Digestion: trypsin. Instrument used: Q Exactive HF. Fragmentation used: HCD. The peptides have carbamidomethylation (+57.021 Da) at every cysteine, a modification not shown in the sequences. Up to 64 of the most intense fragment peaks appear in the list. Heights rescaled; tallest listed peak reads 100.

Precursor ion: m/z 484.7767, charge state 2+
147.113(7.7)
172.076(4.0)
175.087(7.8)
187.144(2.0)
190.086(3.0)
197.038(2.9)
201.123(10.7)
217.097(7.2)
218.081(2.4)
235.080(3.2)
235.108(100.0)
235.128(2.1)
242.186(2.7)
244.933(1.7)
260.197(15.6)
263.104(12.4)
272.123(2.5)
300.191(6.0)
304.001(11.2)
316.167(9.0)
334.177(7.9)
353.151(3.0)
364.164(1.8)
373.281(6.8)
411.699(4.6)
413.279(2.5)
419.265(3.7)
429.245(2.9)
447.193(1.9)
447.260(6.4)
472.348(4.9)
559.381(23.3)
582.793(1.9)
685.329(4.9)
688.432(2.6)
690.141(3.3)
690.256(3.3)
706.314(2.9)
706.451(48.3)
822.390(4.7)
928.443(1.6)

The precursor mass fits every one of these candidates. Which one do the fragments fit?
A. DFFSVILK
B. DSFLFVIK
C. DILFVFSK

The answer is DFFSVILK, option A. Matching b and y ions: 7 for A, 2 for B and 1 for C.

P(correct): 0.99
Ion assignments: y1 (147.11) | y2 (260.20) | y3 (373.28) | y4 (472.35) | y5 (559.38) | y6 (706.45) | b2 (263.10) | y2-H2O (242.19) | y6-H2O (688.43) | a2 (235.11) | internal SVI (300.19) | internal FSV-H2O (316.17) | internal FSV (334.18) | internal SVIL (413.28) | internal FSVI (447.26)